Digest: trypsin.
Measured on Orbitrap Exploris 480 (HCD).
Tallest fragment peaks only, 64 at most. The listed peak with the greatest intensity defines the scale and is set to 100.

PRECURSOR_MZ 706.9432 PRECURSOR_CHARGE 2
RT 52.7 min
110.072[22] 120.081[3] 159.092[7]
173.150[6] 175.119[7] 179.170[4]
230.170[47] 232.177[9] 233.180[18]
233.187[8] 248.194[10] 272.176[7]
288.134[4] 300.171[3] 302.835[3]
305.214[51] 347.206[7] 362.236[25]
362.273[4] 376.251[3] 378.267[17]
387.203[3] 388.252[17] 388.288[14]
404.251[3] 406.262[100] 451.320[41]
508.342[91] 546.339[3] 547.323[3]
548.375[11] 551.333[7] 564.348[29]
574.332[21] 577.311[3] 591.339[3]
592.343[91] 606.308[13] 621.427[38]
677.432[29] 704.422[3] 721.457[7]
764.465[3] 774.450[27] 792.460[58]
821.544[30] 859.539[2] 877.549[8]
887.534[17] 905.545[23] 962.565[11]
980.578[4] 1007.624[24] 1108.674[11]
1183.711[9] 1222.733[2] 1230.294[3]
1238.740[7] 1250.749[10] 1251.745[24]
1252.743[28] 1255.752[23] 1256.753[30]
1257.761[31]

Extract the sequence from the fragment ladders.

Since the precursor at m/z 706.9432 has charge 2+, its neutral mass is 1411.872 Da.

y-ion ladder, read starting at the C-terminus, from H2O plus a proton (19.018):
y1 451.320: +432.302 = K(+304.21)
y2 508.342: +57.022 = G
y3 621.427: +113.085 = L/I
y5 821.544: +200.117 = a gap, perhaps L/I + S, or T + V
y6 1007.624: +186.080 = W
Difference between MH+ and the last y ion: 405.26 = T with the terminal +304.21

b ions read from the N-terminal end; the starting point is a proton (1.007):
b1 406.262: +405.255 = T with the terminal +304.21
b2 592.343: +186.081 = W
b4 792.460: +200.117 = a gap, perhaps L/I + S, or T + V
b5 905.545: +113.085 = L/I
b6 962.565: +57.020 = G
Going from the last b ion to the whole peptide (MH+ minus water): 432.30 = K(+304.21)

These steps get as far as [TMTpro]-TW<200.117>LGK[TMTpro], leaving the gaps open. L stands for leucine or isoleucine, which have the same mass.

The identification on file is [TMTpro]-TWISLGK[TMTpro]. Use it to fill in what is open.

200.117 = IS (calculated 200.116)
Its calculated mass is 1411.868 Da, and the precursor gives 1411.872.

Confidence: 95%
Identified fragments: 406.262 b1; 592.343 b2; 508.342 y2; 792.460 b4; 305.214 whole tag; 451.320 y1; 621.427 y3; 821.544 y5; 564.348 a2; 677.432 a3; 774.450 b4-H2O; 1007.624 y6; 905.545 b5; 574.332 b2-H2O; 378.267 a1; 887.534 b5-H2O; 962.565 b6; 877.549 a5; 159.092 immonium W; 272.176 int. WI-CO; 300.171 int. WI; 764.465 a4; 387.203 int. WIS